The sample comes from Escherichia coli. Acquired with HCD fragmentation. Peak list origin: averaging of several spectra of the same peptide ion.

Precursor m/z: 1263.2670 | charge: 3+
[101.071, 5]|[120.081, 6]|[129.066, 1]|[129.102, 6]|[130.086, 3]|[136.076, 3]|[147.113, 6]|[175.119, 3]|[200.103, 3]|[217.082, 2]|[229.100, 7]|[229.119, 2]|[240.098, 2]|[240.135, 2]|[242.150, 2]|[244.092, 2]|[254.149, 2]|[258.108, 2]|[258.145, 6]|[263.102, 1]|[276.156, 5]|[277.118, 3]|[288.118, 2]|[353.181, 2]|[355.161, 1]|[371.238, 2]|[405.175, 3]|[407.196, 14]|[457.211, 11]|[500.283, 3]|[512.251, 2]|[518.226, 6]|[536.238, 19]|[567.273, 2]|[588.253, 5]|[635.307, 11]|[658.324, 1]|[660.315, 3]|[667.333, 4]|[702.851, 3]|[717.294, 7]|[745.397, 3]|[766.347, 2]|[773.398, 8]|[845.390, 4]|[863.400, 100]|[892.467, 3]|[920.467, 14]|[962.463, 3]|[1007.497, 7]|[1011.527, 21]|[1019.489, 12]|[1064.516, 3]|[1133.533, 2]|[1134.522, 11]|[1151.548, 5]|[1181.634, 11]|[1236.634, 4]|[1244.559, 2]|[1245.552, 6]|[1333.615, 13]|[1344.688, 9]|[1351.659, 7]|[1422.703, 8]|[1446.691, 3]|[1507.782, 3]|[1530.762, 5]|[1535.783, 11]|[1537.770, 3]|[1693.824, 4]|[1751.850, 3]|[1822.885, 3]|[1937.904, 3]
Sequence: RITEC[+57.0215]LFSGSLSALSEADFEQLAQDGVPMVEMEK [0.99]
PTMs: carbamidomethylation on C5 | Calculated monoisotopic mass: 3786.7791 Da | Bond coverage: 26 of 33 | Source protein: Tyrosine--tRNA ligase (tyrS, P0AGJ9) | Protein's organism: Escherichia coli | Order not shown by the fragments: R1-T3, L11-S12, S15-E16, F19-Q21, A23-Q24
What each peak is:
m/z 863.400: y7
m/z 536.238: y4
m/z 920.467: b7
m/z 407.196: y3
m/z 1333.615: y12
m/z 1019.489: y9
m/z 1134.522: y10
m/z 457.211: PMVE internal
m/z 635.307: y5
m/z 1535.783: b14
m/z 773.398: b6
m/z 1422.703: b13
m/z 1007.497: b8
m/z 229.100: PM internal
m/z 717.294: PMVEME internal
m/z 1351.659: b12
m/z 147.113: y1
m/z 518.226: y4-H2O
m/z 258.145: y2-H2O
m/z 129.102: y1-H2O
m/z 120.081: immonium F
m/z 1245.552: y11-NH3
m/z 1151.548: b10
m/z 588.253: PMVEM internal
m/z 101.071: immonium Q
m/z 276.156: y2
m/z 845.390: y7-H2O
m/z 702.851: b13-H2O^2
m/z 962.463: y8
m/z 745.397: a6
m/z 1064.516: b9
m/z 1751.850: b16
m/z 1507.782: a14
m/z 200.103: AQ internal
m/z 1446.691: y13
m/z 892.467: a7
m/z 277.118: FE internal
m/z 500.283: b4
m/z 1822.885: b17
m/z 1937.904: b18
m/z 130.086: y1-NH3
m/z 660.315: b5
m/z 405.175: FEQ internal
m/z 217.082: SE internal
m/z 1133.533: b10-H2O
m/z 567.273: b10-H2O^2
m/z 258.108: EQ internal
m/z 371.238: b3
m/z 766.347: y6
m/z 240.098: EQ-H2O internal
m/z 244.092: QD internal
m/z 1244.559: y11-H2O
m/z 288.118: SEA internal
m/z 229.119: VE internal
m/z 254.149: GVP internal
m/z 242.150: QL internal
m/z 263.102: DF internal